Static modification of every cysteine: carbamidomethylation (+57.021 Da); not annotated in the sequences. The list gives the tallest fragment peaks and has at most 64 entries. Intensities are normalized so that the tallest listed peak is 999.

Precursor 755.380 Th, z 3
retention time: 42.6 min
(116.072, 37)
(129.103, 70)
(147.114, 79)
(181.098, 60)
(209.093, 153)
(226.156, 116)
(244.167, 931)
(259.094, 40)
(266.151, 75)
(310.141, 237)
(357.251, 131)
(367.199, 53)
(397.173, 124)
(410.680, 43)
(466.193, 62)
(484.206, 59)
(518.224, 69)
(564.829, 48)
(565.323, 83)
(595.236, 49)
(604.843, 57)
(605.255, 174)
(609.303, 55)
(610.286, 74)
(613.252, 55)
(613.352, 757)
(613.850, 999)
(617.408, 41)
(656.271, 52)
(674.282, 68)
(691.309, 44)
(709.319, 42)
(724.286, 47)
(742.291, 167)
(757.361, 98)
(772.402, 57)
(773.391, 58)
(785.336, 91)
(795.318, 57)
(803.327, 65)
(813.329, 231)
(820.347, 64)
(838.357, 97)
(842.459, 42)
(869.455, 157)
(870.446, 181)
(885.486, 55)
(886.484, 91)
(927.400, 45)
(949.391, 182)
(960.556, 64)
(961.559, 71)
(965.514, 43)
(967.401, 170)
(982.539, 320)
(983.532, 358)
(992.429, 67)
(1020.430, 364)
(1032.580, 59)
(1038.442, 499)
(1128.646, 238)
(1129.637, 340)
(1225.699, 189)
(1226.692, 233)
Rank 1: QPPPDSSEEAPPATQNFIIPK isolated at M+1 - 90%
Theoretical neutral mass: 2262.1168 Da
Share of listed intensity explained: 65%
Species: Homo sapiens
Order not fixed by the main ion series: Q1-S7, P12-A13, T14-N16, F17-I18
Fragment annotation: y1-H2O = 129.103, y1 = 147.114, b2-NH3 = 209.093, y2-H2O = 226.156, y2 = 244.167, internal EE = 259.094, internal APP = 266.151, internal PPD = 310.141, y3 = 357.251, internal PPAT = 367.199, internal PPDS = 397.173, internal PPDSS = 484.206, b5-NH3 = 518.224, y10++ = 564.829, y11-NH3++ = 604.843, b6-NH3 = 605.255, internal PPATQN = 609.303, internal PPDSSE = 613.252, y11++ = 613.352, y11++ iso1 = 613.850, y5 = 617.408, b7-H2O = 691.309, b7 = 709.319, b8-H2O = 820.347, b8 = 838.357, b9-H2O = 949.391, y8 = 960.556, y8 iso1 = 961.559, b9 = 967.401, b10-H2O = 1020.430, b10 = 1038.442, y10 = 1128.646, y11 = 1225.699

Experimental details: Sample species: Homo sapiens. Protease for the digest: trypsin. How were the ions fragmented? By HCD.